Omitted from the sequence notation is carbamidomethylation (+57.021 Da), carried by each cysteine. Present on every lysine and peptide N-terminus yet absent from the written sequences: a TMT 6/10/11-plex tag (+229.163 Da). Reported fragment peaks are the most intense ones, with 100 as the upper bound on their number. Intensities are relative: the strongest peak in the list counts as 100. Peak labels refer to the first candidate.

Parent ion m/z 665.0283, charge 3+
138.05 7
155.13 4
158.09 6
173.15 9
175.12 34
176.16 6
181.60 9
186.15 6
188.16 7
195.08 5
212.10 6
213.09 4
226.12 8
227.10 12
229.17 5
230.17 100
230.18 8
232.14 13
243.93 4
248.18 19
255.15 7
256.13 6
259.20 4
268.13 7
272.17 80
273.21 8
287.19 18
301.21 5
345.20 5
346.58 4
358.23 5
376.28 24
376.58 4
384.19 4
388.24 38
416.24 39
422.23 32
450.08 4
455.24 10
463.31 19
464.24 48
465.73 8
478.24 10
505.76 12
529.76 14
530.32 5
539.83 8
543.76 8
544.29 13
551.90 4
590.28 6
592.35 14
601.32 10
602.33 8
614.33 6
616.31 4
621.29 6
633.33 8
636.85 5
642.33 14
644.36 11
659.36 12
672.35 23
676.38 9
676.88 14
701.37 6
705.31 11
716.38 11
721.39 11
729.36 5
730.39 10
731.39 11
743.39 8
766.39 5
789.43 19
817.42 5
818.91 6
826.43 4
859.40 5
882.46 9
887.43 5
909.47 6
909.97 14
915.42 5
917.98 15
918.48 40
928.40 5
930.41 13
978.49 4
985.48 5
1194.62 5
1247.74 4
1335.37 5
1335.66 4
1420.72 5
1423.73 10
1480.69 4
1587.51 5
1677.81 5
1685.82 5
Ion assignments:
376.28  y1 +K
463.31  y2 +S
592.35  y3 +E
721.39  y4 +E
539.83  y5 2+ +K
676.38  y8 2+ +SGE
789.43  y10 2+ +PE
287.19  b1 +G
416.24  b2 +E
642.33  b4 +PE
729.36  b5 +S
915.42  b7 +GE
636.85  b8 2+ +K
701.37  b9 2+ +E
259.20  a1
388.24  a2
614.33  a4
887.43  a7
659.36  precursor-NH3 3+
230.17  intact tag
676.88  y8 2+ 13C
Proposed sequence: GEPESGEKEESK (almost certain)
Theoretical neutral mass: 1992.0620 Da
Intensity explained: 32%
Backbone bonds with an ion: 9 of 11
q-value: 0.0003
Precursor neutral mass: 1992.063 Da
Order taken from the database: P3-E4, G6-E7

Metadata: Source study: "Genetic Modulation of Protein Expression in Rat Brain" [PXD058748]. The origin of the sample is Rattus norvegicus. Sample conditions: material: whole brain. Proteolytic enzyme: trypsin. Mass spectrometer: Orbitrap Fusion. Fragmentation method: HCD.